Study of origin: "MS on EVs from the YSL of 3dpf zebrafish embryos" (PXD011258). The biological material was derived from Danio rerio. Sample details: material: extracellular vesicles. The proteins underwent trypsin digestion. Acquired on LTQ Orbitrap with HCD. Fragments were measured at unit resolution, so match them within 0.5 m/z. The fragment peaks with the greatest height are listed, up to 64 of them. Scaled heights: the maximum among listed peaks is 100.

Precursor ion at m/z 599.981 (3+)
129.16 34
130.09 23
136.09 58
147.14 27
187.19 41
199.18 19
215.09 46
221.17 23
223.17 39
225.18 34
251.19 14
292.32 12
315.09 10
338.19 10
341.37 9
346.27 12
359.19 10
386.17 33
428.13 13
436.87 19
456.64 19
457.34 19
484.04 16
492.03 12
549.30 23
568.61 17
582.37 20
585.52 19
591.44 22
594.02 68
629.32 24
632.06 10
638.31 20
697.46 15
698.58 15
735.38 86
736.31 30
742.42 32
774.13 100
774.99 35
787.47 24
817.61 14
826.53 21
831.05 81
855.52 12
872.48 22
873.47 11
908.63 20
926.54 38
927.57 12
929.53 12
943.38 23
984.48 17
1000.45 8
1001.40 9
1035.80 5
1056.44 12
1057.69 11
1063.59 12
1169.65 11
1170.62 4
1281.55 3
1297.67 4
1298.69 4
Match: HSLYQLLAHPNFTEK [99%]
Explained intensity: 54%
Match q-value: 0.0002
Taxon: Danio rerio
Order taken from the database: N11-E14
Fragment matches: 129.16 y1-H2O, 136.09 immonium Y, 147.14 y1, 225.18 b2, 251.19 b4 2+, 315.09 b5 2+ or y8 3+, 338.19 b3, 359.19 y3-H2O, 436.87 y7 2+, 585.52 y10 2+, 594.02 parent-H2O 3+, 629.32 b5, 638.31 y5, 735.38 y6, 736.31 y6 M+1, 742.42 b6, 787.47 y13 2+, 817.61 b14-H2O 2+, 826.53 b14 2+, 831.05 y14 2+, 855.52 b7, 872.48 y7, 873.47 y7 M+1, 926.54 b8, 927.57 b8 M+1, 943.38 y8, 1056.44 y9, 1063.59 b9, 1169.65 y10, 1170.62 y10 M+1, 1297.67 y11